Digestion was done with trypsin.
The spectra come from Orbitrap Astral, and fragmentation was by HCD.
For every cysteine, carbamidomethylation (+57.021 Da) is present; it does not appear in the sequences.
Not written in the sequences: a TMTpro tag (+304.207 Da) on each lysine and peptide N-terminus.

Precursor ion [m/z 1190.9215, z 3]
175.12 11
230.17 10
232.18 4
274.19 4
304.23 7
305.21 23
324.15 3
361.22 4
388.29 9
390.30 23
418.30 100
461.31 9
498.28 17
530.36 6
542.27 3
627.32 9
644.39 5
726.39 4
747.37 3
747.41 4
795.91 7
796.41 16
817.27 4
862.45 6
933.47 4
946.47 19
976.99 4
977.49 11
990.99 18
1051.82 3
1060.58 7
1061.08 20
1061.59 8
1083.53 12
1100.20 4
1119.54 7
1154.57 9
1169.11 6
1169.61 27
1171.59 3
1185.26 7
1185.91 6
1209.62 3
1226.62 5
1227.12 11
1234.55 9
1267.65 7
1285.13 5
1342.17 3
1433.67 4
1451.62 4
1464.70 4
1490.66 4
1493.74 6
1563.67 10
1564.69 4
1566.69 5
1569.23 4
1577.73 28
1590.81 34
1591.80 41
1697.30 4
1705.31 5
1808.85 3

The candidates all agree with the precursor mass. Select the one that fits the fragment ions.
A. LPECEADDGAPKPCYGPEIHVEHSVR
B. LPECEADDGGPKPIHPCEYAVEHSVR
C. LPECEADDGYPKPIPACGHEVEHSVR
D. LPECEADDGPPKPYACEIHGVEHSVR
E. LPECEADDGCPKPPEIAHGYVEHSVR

(E)

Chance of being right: 99%
Assignments:
418.30 → b1
1591.80 → y14 M+1
1590.81 → y14
390.30 → a1
305.21 → tag ion
946.47 → y8
990.99 → b12++
498.28 → y4
1083.53 → y9
175.12 → y1
1227.12 → y19++ M+1
627.32 → y5
1154.57 → y10
1234.55 → b8
1060.58 → y16++
1185.26 → prec-NH3+++
1267.65 → y11
1119.54 → b7
795.91 → y14++
1169.11 → y18++
1493.74 → y13
530.36 → PK internal
644.39 → b3
1226.62 → y19++
1451.62 → b10
361.22 → y3
726.39 → y6
747.41 → GCPK internal
933.47 → b5
274.19 → y2
747.37 → y13++
542.27 → y9++
324.15 → PPE internal